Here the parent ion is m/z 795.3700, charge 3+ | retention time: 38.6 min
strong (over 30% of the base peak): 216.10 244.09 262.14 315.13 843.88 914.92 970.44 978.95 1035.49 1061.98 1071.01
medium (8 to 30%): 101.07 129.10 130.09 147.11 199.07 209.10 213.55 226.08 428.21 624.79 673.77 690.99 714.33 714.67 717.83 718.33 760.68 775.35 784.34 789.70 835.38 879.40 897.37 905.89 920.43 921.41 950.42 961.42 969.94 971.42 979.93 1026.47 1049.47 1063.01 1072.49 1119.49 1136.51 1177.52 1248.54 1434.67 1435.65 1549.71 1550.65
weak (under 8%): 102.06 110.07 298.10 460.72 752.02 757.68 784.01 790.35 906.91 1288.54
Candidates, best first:
  NEAIQAAHDSVAQEGQCRVDDK: 99%
Modifications: none | Calculated monoisotopic mass: 2383.0822 Da | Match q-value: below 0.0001 | Protein: Ubiquitin carboxyl-terminal hydrolase isozyme L1 (Uchl1, Q9R0P9) | Taxon: Mus musculus | Order not fixed by the main ion series: N1-E2, S10-V11, G15-D20
Annotation:
101.07: Q immonium
102.06: E immonium
110.07: H immonium
129.10: y1-H2O
130.09: y1-NH3
147.11: y1
209.10: int AH
216.10: a2
226.08: b2-H2O
244.09: b2
262.14: y2
298.10: b3-NH3
315.13: b3
428.21: b4
460.72: y8++
624.79: y11++
717.83: y13++
718.33: y6-NH3
775.35: y14++
789.70: p-NH3+++
843.88: y15++
879.40: y16++
914.92: y17++
920.43: y8
950.42: b9
969.94: y18-H2O++
970.44: y18-NH3++
978.95: y18++
1026.47: y19-H2O++
1035.49: y19++
1049.47: y9
1061.98: b20++
1071.01: y20++
1119.49: b21++
1177.52: y10
1434.67: y13
1549.71: y14

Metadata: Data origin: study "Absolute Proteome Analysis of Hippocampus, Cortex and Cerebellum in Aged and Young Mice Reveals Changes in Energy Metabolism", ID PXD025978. Source species: Mus musculus. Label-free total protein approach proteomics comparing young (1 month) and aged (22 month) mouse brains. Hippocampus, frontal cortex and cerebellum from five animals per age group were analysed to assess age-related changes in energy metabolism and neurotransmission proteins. Sample details: strain: C57BL/10J; extract: SDS lysate, MED FASP LysC and trypsin digest. For digestion, trypsin was used. MS2 spectra: HCD, acquired on Q Exactive HF.